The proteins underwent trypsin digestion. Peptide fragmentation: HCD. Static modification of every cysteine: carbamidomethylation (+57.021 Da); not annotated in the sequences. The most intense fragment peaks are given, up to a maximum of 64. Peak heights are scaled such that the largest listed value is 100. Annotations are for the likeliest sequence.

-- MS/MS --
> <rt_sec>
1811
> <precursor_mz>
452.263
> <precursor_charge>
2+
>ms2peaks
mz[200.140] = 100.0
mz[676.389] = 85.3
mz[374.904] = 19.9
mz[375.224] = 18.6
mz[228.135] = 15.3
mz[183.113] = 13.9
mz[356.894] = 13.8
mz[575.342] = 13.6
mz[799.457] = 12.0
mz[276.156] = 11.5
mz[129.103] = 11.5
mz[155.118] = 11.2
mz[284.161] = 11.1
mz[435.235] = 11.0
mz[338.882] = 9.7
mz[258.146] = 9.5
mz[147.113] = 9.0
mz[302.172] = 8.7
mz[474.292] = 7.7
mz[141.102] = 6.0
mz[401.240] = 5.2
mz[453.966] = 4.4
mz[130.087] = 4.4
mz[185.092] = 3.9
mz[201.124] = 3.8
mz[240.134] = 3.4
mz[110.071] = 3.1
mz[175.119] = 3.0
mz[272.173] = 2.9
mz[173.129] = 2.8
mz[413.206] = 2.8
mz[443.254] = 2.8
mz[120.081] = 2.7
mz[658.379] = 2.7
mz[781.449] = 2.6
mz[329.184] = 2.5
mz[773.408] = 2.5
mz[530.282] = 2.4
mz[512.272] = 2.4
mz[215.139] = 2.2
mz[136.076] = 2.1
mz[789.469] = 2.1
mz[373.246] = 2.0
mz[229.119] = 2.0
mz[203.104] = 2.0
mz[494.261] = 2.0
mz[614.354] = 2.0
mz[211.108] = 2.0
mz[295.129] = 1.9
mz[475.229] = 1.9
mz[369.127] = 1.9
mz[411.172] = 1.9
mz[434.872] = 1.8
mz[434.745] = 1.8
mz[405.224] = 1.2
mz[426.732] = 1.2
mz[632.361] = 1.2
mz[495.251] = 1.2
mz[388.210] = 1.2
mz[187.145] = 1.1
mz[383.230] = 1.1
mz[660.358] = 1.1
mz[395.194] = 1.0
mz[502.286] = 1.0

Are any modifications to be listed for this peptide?
No reportable modification.

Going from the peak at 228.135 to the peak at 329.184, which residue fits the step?
Difference 101.049, in line with threonine (T) (residue mass 101.048).

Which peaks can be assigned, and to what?
147.113 = y1, 276.156 = y2, 375.224 = y3, 474.292 = y4, 575.342 = y5, 676.389 = y6, 789.469 = y7, 228.135 = b2, 329.184 = b3, 129.103 = y1-H2O, 130.087 = y1-NH3, 258.146 = y2-H2O, 658.379 = y6-H2O, 211.108 = b2-NH3, 413.206 = b4-NH3, 512.272 = b5-NH3, 200.140 = a2, 443.254 = prec-H2O++, 173.129 = internal TV-CO, 183.113 = internal TV-H2O, 185.092 = internal TT-H2O, 187.145 = internal IT-CO, 201.124 = internal TV, 203.104 = internal TT, 215.139 = internal IT, 229.119 = internal VE, 284.161 = internal TTV-H2O, 302.172 = internal TTV, 401.240 = internal TTVV

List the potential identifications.
NITTVVEK
Certainty: high

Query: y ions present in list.
y1, y2, y3, y4, y5, y6 and y7.

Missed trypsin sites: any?
It has none.